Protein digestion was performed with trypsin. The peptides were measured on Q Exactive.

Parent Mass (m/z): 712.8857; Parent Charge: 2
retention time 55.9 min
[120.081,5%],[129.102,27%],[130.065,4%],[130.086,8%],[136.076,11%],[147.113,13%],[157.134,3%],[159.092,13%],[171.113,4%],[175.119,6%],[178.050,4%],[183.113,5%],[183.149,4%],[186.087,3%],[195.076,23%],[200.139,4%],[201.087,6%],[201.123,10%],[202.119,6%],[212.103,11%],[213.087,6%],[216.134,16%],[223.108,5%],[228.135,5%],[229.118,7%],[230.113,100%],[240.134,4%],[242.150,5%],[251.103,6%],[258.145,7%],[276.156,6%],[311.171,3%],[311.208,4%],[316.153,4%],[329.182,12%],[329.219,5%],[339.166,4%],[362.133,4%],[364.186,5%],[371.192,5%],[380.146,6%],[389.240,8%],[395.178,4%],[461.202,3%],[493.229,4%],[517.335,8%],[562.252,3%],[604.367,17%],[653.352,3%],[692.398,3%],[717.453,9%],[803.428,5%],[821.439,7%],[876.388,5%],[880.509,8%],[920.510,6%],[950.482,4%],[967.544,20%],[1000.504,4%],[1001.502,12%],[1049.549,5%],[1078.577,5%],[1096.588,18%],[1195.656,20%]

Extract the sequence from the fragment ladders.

A precursor at m/z 712.8857 with charge 2+ means a neutral mass of 1423.757 Da.

Series: y; read from: C-terminus; start: water plus a proton (19.018):
y1 147.113: +128.095 = K
y2 276.156: +129.043 = E
y3 389.240: +113.084 = L/I
y4 517.335: +128.095 = K
y5 604.367: +87.032 = S
y6 717.453: +113.086 = L/I
y7 880.509: +163.056 = Y
y8 967.544: +87.035 = S
y9 1096.588: +129.044 = E
y10 1195.656: +99.068 = V
Interval from the last y ion to the full peptide (MH+): 229.11 = perhaps Q + T (order unknown)

b ladder, read from the N-terminal end, beginning with a proton (1.007):
b2 230.113: +229.106 = perhaps Q + T (order unknown)
b3 329.182: +99.069 = V

The steps fix (229.106 Da)VESYLSKLEK, where a mass stands for residues that they leave open. L is written for L/I.

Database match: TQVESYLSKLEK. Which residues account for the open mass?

TQ weighs 229.106, for the gap of 229.106.
Its calculated mass is 1423.756 Da, and the precursor gives 1423.757.

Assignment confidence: 99%
Labelled peaks:
  129.102 y1-H2O
  130.086 y1-NH3
  136.076 immonium Y
  147.113 y1
  183.113 LS-H2O internal
  200.139 QV-CO internal
  201.123 LS internal
  202.119 a2
  212.103 b2-H2O
  213.087 b2-NH3
  216.134 SK internal
  223.108 SY-CO internal
  228.135 QV internal
  229.118 VE internal
  230.113 b2
  251.103 SY internal
  258.145 y2-H2O
  276.156 y2
  311.171 b3-H2O
  311.208 LSK-H2O internal
  316.153 VES internal
  329.182 b3
  329.219 LSK internal
  362.133 ESY-H2O internal
  364.186 SYL internal
  380.146 ESY internal
  389.240 y3
  493.229 ESYL internal
  517.335 y4
  604.367 y5
  653.352 y11-H2O++
  717.453 y6
  880.509 y7
  967.544 y8
  1078.577 y9-H2O
  1096.588 y9
  1195.656 y10